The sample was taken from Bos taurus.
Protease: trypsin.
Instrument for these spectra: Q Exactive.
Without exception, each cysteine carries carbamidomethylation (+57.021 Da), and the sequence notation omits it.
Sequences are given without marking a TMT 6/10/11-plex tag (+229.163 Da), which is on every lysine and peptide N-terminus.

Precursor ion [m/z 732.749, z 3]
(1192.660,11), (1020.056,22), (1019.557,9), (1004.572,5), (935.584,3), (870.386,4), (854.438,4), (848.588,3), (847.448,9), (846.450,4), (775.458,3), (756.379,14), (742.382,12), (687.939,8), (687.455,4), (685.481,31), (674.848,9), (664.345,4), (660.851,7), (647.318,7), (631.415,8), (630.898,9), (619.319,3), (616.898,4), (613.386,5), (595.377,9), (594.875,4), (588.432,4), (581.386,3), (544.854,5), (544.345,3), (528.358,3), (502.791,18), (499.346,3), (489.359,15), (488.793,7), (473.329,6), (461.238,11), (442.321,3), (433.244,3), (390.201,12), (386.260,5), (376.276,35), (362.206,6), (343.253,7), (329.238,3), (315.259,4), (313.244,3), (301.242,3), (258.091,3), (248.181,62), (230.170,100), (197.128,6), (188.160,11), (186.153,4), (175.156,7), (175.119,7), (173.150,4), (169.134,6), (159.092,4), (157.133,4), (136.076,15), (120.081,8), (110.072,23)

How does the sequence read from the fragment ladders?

The precursor sits at m/z 732.749 with charge 3+, so the neutral mass is 2195.225 Da.

y series read C-terminus first; origin at water plus a proton (19.018):
y1 376.276: +357.258 = K(+229.16)
y2 489.359: +113.083 = L/I
y3 588.432: +99.073 = V
y4 685.481: +97.049 = P
y6 935.584: +250.103 = a gap that may be S + Y (this step gives no order)
y8 1192.660: +257.076 = a gap that may be C(+57.02) + P (this step gives no order)
How far from the last y ion to MH+? 1003.57 = a gap that this step does not resolve

b ions read from the N-terminal end; the starting point is a proton (1.007):
b1 390.201: +389.194 = C(+57.02) with the terminal +229.16
b2 461.238: +71.037 = A
b3 647.318: +186.080 = W
b4 1004.572: +357.254 = K(+229.16)

The steps fix CAWK[gap 257.076][gap 250.103]PVLK, where a mass stands for residues that they leave open. L is written for L/I.

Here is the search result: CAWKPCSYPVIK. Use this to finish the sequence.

257.076: PC[+57.0215], 257.083 by calculation
250.103: SY, 250.095 by calculation
Peptide mass: 2195.220 Da (calculated).

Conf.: 99%
Matched peaks:
  136.076 immonium Y
  159.092 immonium W
  230.170 intact tag
  362.206 a(1)+
  376.276 y(1)+
  390.201 b(1)+
  433.244 a(2)+
  461.238 b(2)+
  489.359 y(2)+
  502.791 b(4)++
  588.432 y(3)+
  619.319 a(3)+
  647.318 b(3)+
  674.848 b(7)++
  685.481 y(4)+
  756.379 b(8)++
  775.458 y(9)++
  854.438 b(10)++
  935.584 y(6)+
  1004.572 b(4)+
  1192.660 y(8)+